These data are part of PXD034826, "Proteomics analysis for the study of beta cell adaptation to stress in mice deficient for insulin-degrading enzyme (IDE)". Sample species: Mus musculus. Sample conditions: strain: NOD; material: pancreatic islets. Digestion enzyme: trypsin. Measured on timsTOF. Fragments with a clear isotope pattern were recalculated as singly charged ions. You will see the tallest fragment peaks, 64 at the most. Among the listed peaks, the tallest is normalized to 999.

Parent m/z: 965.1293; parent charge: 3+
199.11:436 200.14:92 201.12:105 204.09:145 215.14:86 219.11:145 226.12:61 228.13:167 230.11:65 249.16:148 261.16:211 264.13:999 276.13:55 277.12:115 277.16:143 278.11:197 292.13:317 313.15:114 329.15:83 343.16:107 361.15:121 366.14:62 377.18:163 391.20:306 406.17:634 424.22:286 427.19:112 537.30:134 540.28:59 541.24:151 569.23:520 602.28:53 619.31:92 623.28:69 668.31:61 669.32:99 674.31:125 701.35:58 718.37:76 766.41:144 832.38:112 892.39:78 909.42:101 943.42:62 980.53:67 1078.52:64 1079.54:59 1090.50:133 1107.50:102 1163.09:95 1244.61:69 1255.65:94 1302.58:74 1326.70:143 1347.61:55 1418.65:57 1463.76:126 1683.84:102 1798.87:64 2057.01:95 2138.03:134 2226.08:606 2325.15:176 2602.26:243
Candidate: (+57.02)-AYNYVAQEVDGYHAFQTLTQIYNK
Conf.: 75%
Peak assignments:
int(TL)	215.14
int(AF)	219.11
int(QT)	230.11
int(IY-CO)	249.16
y2+	261.16
a2+	264.13
int(FQ)	276.13
int(IY)	277.16
int(YN)	278.11
b2+	292.13
int(AQE)	329.15
int(NYV)	377.18
int(IYN)	391.20
b3+	406.17
y3+	424.22
y4+	537.30
a4+	541.24
b4+	569.23
b5+	668.31
y6+	766.41
y8+	980.53
y20++	1163.09
y21++	1244.61
y10+	1255.65
y11+	1326.70
y12+	1463.76
y14+	1683.84
y15+	1798.87
y18-NH3+	2138.03
y19+	2226.08
y20+	2325.15
y22+	2602.26